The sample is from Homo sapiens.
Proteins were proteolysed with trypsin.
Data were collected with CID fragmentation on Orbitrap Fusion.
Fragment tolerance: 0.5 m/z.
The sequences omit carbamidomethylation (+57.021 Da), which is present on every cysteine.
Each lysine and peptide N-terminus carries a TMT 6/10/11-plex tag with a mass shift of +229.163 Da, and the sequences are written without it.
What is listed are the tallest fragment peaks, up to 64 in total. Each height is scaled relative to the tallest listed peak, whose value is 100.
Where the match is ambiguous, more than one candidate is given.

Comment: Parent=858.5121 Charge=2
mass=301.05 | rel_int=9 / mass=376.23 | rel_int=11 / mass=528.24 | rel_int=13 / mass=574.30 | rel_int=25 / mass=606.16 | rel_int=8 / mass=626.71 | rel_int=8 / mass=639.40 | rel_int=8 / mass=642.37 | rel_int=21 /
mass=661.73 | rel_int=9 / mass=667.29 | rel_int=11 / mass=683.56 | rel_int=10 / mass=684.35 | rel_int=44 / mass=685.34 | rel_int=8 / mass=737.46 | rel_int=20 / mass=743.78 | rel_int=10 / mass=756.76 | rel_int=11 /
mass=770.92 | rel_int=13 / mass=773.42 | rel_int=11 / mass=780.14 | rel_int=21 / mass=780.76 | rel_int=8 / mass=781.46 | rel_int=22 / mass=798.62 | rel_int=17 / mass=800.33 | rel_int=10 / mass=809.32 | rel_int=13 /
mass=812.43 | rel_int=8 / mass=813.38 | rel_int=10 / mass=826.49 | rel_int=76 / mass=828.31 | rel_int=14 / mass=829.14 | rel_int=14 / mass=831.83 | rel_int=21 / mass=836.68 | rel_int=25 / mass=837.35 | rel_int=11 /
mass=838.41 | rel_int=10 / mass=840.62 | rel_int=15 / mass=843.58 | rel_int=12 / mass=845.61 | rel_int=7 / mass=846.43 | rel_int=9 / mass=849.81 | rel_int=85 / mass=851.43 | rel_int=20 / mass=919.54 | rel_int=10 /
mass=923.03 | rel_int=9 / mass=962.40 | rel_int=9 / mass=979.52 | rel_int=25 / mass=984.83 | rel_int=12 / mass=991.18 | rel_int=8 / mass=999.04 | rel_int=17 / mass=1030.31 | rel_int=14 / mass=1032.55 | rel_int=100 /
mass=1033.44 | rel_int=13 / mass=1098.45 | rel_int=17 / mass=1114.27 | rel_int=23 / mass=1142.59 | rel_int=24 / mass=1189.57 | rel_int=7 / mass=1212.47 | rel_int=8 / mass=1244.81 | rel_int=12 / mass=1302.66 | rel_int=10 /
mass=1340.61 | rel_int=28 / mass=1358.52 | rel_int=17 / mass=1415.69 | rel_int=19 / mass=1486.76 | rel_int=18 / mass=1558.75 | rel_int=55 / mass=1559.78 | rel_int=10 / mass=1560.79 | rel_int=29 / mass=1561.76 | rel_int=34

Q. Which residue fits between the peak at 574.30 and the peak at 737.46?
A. With a residue mass of 163.06, tyrosine (Y) matches the gap of 163.16.

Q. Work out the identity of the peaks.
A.
301.05  b1
376.23  y1
528.24  b3
574.30  y3
667.29  b4-NH3
684.35  b4
685.34  b4 isotope
737.46  y4
781.46  b5
838.41  y5
849.81  parent-H2O++
979.52  b7
1032.55  y7
1033.44  y7 isotope
1142.59  b8
1302.66  y9
1340.61  b10
1415.69  y10

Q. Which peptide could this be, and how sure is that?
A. ALNRPPTYPTK
Conf.: 0.99